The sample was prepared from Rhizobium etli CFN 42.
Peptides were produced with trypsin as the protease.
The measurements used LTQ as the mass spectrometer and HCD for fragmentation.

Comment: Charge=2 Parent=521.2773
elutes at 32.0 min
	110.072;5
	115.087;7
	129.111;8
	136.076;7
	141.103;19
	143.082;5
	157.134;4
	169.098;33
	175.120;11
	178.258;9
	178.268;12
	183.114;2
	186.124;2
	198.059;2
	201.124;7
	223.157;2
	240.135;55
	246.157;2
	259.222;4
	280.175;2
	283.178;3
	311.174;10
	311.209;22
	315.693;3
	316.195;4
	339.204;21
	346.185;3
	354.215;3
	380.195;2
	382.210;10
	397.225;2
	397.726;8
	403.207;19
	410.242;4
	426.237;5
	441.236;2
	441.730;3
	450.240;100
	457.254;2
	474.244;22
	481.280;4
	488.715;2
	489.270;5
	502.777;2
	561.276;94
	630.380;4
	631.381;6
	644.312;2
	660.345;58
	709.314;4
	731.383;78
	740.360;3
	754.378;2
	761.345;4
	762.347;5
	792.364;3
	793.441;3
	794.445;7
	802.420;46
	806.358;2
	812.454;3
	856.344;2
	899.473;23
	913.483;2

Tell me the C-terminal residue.
R (arginine).

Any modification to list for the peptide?
No reportable modification.

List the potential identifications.
AAPAAVSAGGNR
Confidence: 99%
Also possible: none

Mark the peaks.
450.240 → y(10)++
561.276 → y(6)
731.383 → y(8)
660.345 → y(7)
240.135 → b(3)
802.420 → y(9)
169.098 → int AP
899.473 → y(10)
474.244 → y(5)
339.204 → int PAAV
141.103 → int AP-CO
403.207 → y(4)
175.120 → y(1)
382.210 → b(5)
311.174 → b(4)
115.087 → a(2)
143.082 → b(2)
426.237 → int PAAVS
481.280 → b(6)
354.215 → a(5)
441.730 → y(10)-NH3++
346.185 → y(3)
283.178 → a(4)
441.236 → y(10)-H2O++

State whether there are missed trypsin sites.
It has none.

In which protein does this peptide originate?
Acetyltransferase component of pyruvate dehydrogenase complex (pdhB, Q2K8W5), residues 126 to 137.

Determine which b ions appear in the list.
b2, b3, b4, b5 and b6.